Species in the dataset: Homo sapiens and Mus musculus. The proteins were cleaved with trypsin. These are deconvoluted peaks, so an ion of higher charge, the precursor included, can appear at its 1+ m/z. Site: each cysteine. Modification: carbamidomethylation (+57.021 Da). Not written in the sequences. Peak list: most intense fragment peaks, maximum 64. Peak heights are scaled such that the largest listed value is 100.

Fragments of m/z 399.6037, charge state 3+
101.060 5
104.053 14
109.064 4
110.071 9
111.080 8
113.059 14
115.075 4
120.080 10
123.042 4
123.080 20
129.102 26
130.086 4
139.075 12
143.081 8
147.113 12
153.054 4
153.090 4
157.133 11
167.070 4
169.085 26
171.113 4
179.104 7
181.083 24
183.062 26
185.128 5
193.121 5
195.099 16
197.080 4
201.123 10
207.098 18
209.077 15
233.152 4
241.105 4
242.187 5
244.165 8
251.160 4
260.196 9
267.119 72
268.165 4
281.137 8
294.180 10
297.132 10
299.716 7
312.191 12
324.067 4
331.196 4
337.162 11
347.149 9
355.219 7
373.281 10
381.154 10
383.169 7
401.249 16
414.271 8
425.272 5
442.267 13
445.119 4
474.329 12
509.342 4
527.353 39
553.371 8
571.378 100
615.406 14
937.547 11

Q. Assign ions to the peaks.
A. y1-H2O (129.102); y1-NH3 (130.086); y1 (147.113); b2 (242.187); y2 (260.196); AVP internal (268.165); PTL-H2O internal (294.180); PTL internal (312.191); y3 (373.281); KITA internal (414.271); PTLL internal (425.272); y4 (474.329); b5-H2O (509.342); b5 (527.353); y5-H2O (553.371); y5 (571.378)

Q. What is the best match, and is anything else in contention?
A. LKITAVPTLLK
Confidence in the match: 99%
Next best: -

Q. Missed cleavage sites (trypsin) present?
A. The peptide has 1, after K2.